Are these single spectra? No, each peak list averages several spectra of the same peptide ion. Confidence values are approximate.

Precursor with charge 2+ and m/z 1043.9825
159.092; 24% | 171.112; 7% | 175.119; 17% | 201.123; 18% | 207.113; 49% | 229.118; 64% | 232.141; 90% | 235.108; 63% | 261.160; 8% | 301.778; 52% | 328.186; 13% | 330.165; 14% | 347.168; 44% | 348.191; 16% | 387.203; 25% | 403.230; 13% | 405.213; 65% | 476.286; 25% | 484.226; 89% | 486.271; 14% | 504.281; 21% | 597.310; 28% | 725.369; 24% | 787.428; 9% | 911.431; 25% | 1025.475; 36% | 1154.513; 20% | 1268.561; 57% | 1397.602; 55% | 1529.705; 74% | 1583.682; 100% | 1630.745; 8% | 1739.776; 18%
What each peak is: y13 1583.682, y2 232.141, y4 484.226, b4 405.213, b2 235.108, y11 1268.561, y12 1397.602, a2 207.113, y3 347.168, y9 1025.475, y5 597.310, a5 476.286, b4-H2O 387.203, y8 911.431, imm. W 159.092, y6 725.369, b5 504.281, y10 1154.513, y15 1739.776, y1 175.119, b3 348.191, b5-H2O 486.271, internal FL 261.160, internal LG 171.112
Peptide candidates:
  SFLGVWENENGEQIHDGR, probability 0.99
Modifications: none
Elemental formula: C90H131N27O31
Explained intensity: 78%
Protein: Anaerobic ribonucleoside-triphosphate reductase (nrdD, P28903)
Residues the ladder does not order: S1-F2, G11-E12

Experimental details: The sample was prepared from Escherichia coli. Fragmentation used: HCD.